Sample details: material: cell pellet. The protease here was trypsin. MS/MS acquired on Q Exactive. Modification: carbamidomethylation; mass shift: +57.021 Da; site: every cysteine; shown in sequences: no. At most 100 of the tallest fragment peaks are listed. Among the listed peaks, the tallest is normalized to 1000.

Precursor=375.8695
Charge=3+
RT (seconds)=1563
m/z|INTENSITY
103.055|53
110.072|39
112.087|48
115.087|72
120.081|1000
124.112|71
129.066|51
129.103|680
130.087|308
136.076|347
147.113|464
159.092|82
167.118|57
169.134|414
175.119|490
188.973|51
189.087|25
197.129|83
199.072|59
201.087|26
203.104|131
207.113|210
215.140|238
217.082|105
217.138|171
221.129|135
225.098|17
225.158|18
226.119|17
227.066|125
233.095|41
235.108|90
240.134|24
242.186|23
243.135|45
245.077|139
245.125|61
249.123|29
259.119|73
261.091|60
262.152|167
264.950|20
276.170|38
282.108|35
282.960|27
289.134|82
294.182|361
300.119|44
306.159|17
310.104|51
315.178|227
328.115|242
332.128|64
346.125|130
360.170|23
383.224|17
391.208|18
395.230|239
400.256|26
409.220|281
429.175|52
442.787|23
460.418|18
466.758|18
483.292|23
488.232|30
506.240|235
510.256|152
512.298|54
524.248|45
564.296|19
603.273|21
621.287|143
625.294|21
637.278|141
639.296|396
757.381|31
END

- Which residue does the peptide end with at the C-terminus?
  Arginine, symbol R.

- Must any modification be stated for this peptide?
  None.

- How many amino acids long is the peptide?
  A total of 10 residues.

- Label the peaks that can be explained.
  imm. R-NH3 (112.087); imm. F (120.081); y1 (175.119); b2-NH3 (225.158); b2 (242.186); y2-NH3 (245.125); y2 (262.152); y3-H2O (391.208); b4 (400.256); y3 (409.220); b5-H2O (483.292); y4-H2O (506.240); y4 (524.248); y5 (625.294)

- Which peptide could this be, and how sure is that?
  * KLSATTDFSR [very strong]

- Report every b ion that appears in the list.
  b2 and b4.